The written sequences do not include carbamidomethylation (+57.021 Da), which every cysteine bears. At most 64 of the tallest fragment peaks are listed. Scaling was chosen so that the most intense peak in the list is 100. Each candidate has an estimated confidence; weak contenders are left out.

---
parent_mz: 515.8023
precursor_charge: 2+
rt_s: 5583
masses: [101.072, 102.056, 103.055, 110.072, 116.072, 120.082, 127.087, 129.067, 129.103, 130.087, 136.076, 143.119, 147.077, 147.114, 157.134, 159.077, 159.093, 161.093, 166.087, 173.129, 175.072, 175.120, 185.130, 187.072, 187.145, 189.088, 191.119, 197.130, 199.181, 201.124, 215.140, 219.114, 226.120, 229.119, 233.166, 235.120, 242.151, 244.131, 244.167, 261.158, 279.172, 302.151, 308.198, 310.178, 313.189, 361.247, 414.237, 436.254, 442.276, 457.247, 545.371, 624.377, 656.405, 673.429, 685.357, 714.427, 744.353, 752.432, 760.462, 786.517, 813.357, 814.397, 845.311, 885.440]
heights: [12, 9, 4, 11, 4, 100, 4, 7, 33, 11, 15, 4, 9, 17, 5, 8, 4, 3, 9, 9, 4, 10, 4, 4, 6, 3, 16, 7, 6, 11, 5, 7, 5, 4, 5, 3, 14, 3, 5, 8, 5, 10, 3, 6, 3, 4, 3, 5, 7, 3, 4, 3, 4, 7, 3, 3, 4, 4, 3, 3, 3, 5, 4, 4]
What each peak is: 166.087 y1; 279.172 y2; 714.427 y6; 189.088 b2; 414.237 b4; 624.377 b6; 752.432 b7; 161.093 a2; 308.198 internal PPI; 101.072 immonium Q; 120.082 immonium F
Best match: STKPPIQLF
Reliability: 75%
Also possible: nothing close

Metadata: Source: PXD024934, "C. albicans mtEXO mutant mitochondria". The sample derives from Candida albicans. Protein cleavage by trypsin. Mass spectrometer LTQ Orbitrap Elite, fragmentation HCD.